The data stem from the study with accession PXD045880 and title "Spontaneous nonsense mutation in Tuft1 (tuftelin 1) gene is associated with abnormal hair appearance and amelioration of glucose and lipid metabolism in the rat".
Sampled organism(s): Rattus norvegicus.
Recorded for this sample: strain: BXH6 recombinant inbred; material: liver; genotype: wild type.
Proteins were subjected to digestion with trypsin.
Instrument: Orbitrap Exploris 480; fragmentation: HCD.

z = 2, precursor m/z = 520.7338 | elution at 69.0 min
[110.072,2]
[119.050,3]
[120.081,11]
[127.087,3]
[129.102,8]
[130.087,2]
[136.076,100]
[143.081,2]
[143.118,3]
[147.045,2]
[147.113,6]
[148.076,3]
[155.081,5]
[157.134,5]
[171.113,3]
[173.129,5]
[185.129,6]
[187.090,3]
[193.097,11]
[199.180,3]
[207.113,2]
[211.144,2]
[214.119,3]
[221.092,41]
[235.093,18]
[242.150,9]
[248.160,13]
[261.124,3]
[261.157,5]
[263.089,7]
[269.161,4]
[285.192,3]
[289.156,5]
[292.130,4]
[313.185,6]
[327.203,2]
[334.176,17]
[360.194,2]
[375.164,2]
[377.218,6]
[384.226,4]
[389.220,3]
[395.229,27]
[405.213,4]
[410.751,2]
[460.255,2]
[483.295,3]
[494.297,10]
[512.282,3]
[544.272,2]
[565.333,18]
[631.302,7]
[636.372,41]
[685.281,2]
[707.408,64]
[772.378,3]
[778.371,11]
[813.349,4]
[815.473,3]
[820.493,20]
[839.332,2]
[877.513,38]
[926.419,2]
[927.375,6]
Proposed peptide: LC(mmts)FSTSSHL
Chance of being right: 0.90
Elemental formula: C44H69N11O14S2
Calculated monoisotopic mass: 1039.4467 Da
Intensity explained: 11%
Cleavages seen: 6 of 8
Observed mass: 1039.453 Da
Residues the ladder does not order: T5-S6, H8-L9
Ions assigned: {"y2 +HL": 269.161, "y5 +TSS": 544.272, "y6 +S": 631.302, "y7 +F": 778.371, "y8 +C(mmts)": 927.375, "b2 +LC(mmts)": 263.089, "b6": 685.281, "a2": 235.093, "imm. H": 110.072, "imm. F": 120.081}